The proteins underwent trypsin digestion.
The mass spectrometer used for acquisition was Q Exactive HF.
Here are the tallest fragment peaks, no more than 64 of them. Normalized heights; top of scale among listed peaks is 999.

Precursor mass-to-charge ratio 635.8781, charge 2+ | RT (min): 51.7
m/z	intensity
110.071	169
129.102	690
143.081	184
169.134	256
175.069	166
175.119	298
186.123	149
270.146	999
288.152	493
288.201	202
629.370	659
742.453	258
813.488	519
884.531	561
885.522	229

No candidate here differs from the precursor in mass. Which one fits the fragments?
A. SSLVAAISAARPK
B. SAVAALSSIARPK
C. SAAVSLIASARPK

Option A.

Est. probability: 99%
Ions assigned: y6 629.370; y7 742.453; y8 813.488; y9 884.531; b2 175.069; b3 288.152; y1-H2O 129.102; b3-H2O 270.146; int AA 143.081